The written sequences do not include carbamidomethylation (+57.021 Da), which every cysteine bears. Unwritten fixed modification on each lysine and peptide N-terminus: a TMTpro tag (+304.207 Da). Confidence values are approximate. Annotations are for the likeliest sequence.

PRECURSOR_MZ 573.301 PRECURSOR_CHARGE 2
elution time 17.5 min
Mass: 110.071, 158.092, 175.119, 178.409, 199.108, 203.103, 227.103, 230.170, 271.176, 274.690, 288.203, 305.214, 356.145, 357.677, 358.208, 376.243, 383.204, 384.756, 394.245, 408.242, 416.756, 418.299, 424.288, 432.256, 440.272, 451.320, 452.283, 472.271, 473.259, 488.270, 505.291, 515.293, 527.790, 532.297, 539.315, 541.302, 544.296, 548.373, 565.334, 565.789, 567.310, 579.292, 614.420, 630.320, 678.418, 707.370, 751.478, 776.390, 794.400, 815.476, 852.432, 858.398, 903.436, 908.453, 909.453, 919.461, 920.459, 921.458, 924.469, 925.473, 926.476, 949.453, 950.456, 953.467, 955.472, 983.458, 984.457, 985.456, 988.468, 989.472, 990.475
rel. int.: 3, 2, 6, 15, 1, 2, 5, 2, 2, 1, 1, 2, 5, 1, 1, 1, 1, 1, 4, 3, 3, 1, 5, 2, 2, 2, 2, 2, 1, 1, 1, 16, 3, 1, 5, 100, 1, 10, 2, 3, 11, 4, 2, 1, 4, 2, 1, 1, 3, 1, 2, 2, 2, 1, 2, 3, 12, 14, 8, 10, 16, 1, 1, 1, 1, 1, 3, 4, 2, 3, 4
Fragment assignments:
m/z 158.092: y1-17
m/z 175.119: y1
m/z 271.176: y2-17
m/z 288.203: y2
m/z 305.214: whole tag
m/z 358.208: y3-17
m/z 424.288: a1
m/z 432.256: y4
m/z 452.283: b1
m/z 515.293: y5-64
m/z 539.315: a2
m/z 541.302: parent-64^2
m/z 567.310: b2
m/z 579.292: y5
m/z 630.320: y6-64
m/z 707.370: b4-64
m/z 794.400: b5-64
m/z 858.398: b5
m/z 953.467: b6-18
Sequence: FDM[Oxidation]GSLR (confidence 0.90)
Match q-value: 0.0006 | Organism: Homo sapiens | Order taken from the database: G4-S5

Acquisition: The biological source of the sample is Homo sapiens. Experimental condition: strain: HCT116; material: cell lysate; extract: soluble fraction after 48-58 °C heat gradient; multiplexed treatments: water control, O-acetyl-ADP-ribose, ADP-ribose, nicotinamide, NAD, AMP (1 mM each). Digestion: trypsin. Spectra were acquired by HCD fragmentation; the instrument was Orbitrap Fusion Lumos.